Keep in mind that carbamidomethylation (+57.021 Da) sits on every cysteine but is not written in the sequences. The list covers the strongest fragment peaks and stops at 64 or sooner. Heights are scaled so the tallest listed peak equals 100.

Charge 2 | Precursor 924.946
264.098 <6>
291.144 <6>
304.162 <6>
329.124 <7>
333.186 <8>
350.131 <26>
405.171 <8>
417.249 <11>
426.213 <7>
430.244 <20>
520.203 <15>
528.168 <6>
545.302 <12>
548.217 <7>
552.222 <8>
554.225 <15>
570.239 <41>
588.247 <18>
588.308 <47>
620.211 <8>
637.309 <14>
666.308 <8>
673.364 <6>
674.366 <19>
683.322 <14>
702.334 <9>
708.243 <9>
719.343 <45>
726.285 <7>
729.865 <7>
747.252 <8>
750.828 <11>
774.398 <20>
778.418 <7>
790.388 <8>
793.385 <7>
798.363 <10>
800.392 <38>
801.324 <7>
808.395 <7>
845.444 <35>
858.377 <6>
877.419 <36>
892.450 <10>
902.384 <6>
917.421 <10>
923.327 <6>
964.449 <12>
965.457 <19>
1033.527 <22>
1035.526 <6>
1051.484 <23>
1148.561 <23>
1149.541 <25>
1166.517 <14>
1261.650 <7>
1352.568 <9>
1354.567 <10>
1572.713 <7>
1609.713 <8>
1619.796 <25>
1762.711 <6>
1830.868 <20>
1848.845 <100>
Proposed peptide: ELEDTLDSTATQQELR - 99%
Modified residues: none
Calculated monoisotopic mass: 1847.8749 Da
Bond coverage: 8 of 15
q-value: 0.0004
Source protein: Myosin-11 (Myh11, O08638)
Measured neutral mass: 1847.877 Da
Peak annotations:
* 417.249 = y3
* 545.302 = y4
* 673.364 = y5
* 774.398 = y6
* 845.444 = y7
* 1033.527 = y9
* 1148.561 = y10
* 1261.650 = y11
* 588.247 = b5
* 570.239 = b5-H2O
* 683.322 = b6-H2O
* 798.363 = b7-H2O

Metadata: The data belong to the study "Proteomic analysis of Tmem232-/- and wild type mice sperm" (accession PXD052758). Sample: Mus musculus. Conditions of this sample: material: sperm from caudal epididymis; time: 8 weeks old; multiplexed genotypes: Tmem232 knockout and wild type. enzyme=trypsin. MS instrument: timsTOF Pro. Where isotope peaks gave a fragment's charge, it was converted to its singly charged m/z.